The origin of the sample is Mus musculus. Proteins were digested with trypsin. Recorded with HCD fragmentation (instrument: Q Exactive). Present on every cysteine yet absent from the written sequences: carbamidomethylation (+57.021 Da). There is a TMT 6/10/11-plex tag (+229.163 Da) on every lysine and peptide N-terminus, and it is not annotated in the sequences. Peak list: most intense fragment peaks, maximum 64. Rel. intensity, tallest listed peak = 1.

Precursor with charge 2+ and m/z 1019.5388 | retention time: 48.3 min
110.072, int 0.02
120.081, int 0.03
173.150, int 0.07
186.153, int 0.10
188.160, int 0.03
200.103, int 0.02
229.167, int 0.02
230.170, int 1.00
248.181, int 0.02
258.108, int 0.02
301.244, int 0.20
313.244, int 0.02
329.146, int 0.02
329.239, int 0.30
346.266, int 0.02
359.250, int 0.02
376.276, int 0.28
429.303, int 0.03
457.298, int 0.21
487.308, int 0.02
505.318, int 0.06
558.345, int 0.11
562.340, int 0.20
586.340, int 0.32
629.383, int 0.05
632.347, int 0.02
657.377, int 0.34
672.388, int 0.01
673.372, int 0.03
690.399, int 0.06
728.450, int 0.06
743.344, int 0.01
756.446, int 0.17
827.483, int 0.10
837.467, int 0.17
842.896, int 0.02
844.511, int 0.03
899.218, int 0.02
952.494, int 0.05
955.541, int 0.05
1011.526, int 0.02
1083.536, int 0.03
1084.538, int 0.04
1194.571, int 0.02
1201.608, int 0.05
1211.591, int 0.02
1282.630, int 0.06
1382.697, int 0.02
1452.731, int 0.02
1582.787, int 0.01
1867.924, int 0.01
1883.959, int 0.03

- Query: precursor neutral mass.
  Multiplying (m/z − 1.00728) by 2 gives a neutral mass of 2037.063 Da.

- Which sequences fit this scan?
  #1 VQEAVAQMDFQGEK 99%

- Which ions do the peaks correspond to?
  120.081 Imm-F, 200.103 internal AQ, 230.170 tag ion, 258.108 internal QE, 301.244 a1, 329.146 internal QEA, 329.239 b1, 359.250 y1-NH3, 376.276 y1, 429.303 a2, 457.298 b2, 487.308 y2-H2O, 505.318 y2, 558.345 a3, 562.340 y3, 586.340 b3, 629.383 a4, 657.377 b4, 672.388 y4-H2O, 673.372 y4-NH3, 690.399 y4, 728.450 a5, 756.446 b5, 827.483 b6, 837.467 y5, 952.494 y6, 955.541 b7, 1083.536 y7, 1084.538 y7 iso1, 1194.571 y8-NH3, 1201.608 b9, 1211.591 y8, 1282.630 y9, 1452.731 y11